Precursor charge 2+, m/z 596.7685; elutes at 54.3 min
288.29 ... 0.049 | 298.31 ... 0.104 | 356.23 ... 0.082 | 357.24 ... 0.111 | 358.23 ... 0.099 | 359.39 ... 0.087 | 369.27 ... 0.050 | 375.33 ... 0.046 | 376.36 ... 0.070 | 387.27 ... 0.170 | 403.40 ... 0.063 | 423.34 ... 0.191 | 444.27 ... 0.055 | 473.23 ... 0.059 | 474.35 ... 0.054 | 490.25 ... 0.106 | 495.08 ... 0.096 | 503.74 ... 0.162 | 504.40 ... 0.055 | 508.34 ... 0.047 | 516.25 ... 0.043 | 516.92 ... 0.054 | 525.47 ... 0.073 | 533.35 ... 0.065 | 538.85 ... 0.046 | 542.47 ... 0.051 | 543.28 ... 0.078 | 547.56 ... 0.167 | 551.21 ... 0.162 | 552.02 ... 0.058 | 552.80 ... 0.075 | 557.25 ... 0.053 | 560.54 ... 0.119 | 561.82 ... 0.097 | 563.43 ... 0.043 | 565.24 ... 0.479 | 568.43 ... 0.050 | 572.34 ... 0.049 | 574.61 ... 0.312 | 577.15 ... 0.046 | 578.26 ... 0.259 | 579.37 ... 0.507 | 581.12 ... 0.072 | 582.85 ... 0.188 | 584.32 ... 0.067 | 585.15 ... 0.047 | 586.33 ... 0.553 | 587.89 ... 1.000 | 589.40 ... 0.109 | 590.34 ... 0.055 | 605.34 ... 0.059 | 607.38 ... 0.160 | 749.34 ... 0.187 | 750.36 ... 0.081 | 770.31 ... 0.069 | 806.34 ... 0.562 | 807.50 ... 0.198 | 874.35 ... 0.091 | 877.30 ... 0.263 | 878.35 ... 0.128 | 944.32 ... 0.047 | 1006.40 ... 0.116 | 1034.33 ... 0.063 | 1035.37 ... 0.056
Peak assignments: 587.89 is precursor-H2O++, 806.34 is y6, 586.33 is y4, 877.30 is y7, 807.50 is y6 isotope, 423.34 is y3, 749.34 is y5, 387.27 is b4, 547.56 is y9++, 503.74 is y8++, 607.38 is b6, 878.35 is y7 isotope, 1006.40 is y8, 589.40 is b6-H2O, 298.31 is b3-H2O, 750.36 is y5 isotope, 770.31 is b7, 444.27 is b5, 590.34 is b6-H2O isotope, 568.43 is y4-H2O, 369.27 is b4-H2O, 288.29 is a3, 375.33 is y5++
Ranking:
1. VSEAGYYTM[+15.9949]R, 99%
Mods: oxidation on M9 | Monoisotopic mass: 1191.5230 Da | Precursor mass error: -0.5 ppm | Intensity explained: 51% | Cleavages seen: 7 of 9 | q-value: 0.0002 | Protein: Platelet-derived growth factor receptor beta (Pdgfrb, P05622) | Location: 387-396 | Organism: Mus musculus

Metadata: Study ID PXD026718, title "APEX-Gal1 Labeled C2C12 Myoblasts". This sample is of Mus musculus origin. Sample conditions: strain: C2C12; material: myoblast cells; treatment: APEX-galectin-1 proximity labeling; extract: streptavidin enrichment of biotinylated proteins. Enzymatic digestion was performed using trypsin. Precursors were fragmented using CID; instrument: Orbitrap Fusion. Expect fragment mass errors of up to 0.5 m/z.